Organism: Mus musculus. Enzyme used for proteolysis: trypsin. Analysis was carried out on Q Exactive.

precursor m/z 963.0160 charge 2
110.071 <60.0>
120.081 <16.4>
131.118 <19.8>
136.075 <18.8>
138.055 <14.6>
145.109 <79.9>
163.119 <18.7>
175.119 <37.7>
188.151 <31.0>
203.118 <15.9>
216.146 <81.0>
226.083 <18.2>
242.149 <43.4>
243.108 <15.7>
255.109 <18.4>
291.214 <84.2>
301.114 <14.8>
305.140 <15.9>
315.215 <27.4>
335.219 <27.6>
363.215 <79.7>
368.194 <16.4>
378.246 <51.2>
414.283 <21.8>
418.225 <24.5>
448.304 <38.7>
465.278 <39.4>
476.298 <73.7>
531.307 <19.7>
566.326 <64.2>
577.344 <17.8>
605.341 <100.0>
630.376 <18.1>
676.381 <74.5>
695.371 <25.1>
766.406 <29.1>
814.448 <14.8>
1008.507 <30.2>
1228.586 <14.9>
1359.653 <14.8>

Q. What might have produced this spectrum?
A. [+144.1021]-AFLEALQNQAETSSK[+144.1021] - 99%

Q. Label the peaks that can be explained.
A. imm F at 120.081 | tag ion at 145.109 | a1 at 188.151 | b1 at 216.146 | LQ internal at 242.149 | QN internal at 243.108 | y1 at 291.214 | a2 at 335.219 | b2 at 363.215 | y2 at 378.246 | a3 at 448.304 | y3 at 465.278 | b3 at 476.298 | y4 at 566.326 | a4 at 577.344 | b4 at 605.341 | b5 at 676.381 | y5 at 695.371 | y6 at 766.406 | y8 at 1008.507

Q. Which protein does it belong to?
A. Heat shock protein 75 kDa, mitochondrial (Trap1, Q9CQN1), residues 184 to 198.